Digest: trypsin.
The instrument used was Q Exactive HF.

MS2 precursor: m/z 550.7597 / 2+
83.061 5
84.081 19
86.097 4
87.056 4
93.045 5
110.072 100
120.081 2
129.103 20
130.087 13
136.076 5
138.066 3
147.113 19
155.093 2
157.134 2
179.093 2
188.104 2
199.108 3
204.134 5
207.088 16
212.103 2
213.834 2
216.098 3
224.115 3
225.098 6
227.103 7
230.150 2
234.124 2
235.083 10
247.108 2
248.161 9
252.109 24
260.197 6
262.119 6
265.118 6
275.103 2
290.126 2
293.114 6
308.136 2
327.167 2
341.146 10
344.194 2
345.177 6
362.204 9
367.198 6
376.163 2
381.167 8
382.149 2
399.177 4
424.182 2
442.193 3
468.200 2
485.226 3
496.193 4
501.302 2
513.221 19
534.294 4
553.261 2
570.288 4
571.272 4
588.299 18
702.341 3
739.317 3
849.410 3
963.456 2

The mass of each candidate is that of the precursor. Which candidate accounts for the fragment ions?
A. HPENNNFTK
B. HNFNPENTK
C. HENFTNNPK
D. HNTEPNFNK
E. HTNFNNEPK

HNFNPENTK, labeled B. b and y ions matched: 3 for A, 11 for B, 2 for C, 5 for D and 2 for E.

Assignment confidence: 99%
Interpreted peaks:
  147.113 y1+
  248.161 y2+
  362.204 y3+
  588.299 y5+
  702.341 y6+
  849.410 y7+
  963.456 y8+
  252.109 b2+
  399.177 b3+
  513.221 b4+
  739.317 b6+
  129.103 y1-H2O+
  130.087 y1-NH3+
  230.150 y2-H2O+
  344.194 y3-H2O+
  345.177 y3-NH3+
  570.288 y5-H2O+
  571.272 y5-NH3+
  235.083 b2-NH3+
  381.167 b3-H2O+
  382.149 b3-NH3+
  496.193 b4-NH3+
  224.115 a2+
  485.226 a4+
  188.104 int(NT-CO)
  199.108 int(PE-CO)
  212.103 int(NP)
  216.098 int(NT)
  227.103 int(PE)
  234.124 int(NF-CO)
  262.119 int(NF)
  341.146 int(NPE)
  376.163 int(NFN)
  442.193 int(PENT)
  84.081 immonium K-NH3
  87.056 immonium N
  110.072 immonium H
  120.081 immonium F